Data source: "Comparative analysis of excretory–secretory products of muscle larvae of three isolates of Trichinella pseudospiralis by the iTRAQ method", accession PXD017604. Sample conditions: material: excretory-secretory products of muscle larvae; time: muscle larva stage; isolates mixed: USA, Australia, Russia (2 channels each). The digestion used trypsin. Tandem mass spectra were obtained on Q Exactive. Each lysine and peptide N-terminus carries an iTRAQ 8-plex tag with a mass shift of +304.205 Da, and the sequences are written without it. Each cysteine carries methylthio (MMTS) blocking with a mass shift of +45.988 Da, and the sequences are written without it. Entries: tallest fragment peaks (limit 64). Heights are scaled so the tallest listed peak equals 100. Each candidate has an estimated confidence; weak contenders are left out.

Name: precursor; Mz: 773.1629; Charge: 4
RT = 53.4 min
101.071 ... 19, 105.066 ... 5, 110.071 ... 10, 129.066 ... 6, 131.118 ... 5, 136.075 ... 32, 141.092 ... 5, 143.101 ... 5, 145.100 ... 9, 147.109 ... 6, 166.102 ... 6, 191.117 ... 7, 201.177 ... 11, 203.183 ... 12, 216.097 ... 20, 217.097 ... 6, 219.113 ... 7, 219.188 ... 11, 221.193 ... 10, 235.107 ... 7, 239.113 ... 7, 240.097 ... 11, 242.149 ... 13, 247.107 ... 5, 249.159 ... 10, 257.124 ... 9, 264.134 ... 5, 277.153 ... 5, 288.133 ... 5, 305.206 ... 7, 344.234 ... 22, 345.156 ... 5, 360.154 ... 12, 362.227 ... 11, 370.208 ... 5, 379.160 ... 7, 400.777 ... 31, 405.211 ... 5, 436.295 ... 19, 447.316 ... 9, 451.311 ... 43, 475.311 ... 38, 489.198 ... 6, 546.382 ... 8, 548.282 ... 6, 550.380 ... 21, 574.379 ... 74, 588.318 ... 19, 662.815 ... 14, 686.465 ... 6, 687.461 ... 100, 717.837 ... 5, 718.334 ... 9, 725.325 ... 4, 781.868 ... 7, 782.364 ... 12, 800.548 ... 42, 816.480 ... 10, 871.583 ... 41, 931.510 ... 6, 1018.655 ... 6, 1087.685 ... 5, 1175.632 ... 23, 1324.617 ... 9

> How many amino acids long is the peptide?
Its length is 21 residues.

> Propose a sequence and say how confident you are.
GLVLIAFSQYLQQCPFDEHVK
Match probability: 99%

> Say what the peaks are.
- imm Q, 101.071
- imm H, 110.071
- imm Y, 136.075
- int AF-CO, 191.117
- int SQ, 216.097
- int AF, 219.113
- int FS, 235.107
- int LQ, 242.149
- int YL-CO, 249.159
- int QQ, 257.124
- int YL, 277.153
- int PFD, 360.154
- b1, 362.227
- int SQY, 379.160
- int QYL, 405.211
- a2, 447.316
- y1, 451.311
- b2, 475.311
- a3, 546.382
- y2, 550.380
- b3, 574.379
- y7++, 588.318
- y8++, 662.815
- b4, 687.461
- y9-H2O++, 717.837
- y9-NH3++, 718.334
- y10-H2O++, 781.868
- y10-NH3++, 782.364
- b5, 800.548
- y4, 816.480
- b6, 871.583
- y5, 931.510
- b7, 1018.655
- b8-H2O, 1087.685
- y7, 1175.632
- y8, 1324.617